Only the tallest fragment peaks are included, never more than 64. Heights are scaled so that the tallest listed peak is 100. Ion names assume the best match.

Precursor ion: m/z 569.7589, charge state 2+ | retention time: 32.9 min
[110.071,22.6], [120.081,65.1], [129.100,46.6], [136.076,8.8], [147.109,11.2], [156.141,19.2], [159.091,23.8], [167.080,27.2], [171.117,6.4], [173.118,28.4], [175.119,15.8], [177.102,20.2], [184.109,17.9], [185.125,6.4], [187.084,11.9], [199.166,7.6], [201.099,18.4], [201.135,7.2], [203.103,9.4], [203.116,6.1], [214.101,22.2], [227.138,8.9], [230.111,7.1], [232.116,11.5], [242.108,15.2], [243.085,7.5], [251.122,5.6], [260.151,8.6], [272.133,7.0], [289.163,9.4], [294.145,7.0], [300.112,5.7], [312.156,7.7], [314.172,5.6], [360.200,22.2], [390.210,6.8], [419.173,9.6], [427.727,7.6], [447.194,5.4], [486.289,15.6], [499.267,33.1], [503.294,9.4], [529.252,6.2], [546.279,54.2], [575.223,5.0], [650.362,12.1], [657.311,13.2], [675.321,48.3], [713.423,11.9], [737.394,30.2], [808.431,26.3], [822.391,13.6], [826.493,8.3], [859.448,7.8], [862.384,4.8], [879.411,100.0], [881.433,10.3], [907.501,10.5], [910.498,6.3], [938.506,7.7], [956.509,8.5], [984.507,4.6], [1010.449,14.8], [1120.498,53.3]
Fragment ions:
- 175.12: y1 +R
- 289.16: y2 +N
- 360.20: y3 +A
- 546.28: y4 +W
- 675.32: y5 +E
- 822.39: y6 +F
- 879.41: y7 +G
- 1010.45: y8 +M
- 272.13: y2-NH3
- 529.25: y4-NH3
- 657.31: y5-H2O
- 862.38: y7-NH3
- 575.22: b5-H2O
- 120.08: immonium F
- 159.09: immonium W
Match: QMGFEWANR, probability 99%
PTMs: none
Error: +0.6 ppm
Cleavages seen: 8 of 8
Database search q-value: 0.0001
Neutral mass: 1137.503 Da

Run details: The sample was digested using trypsin.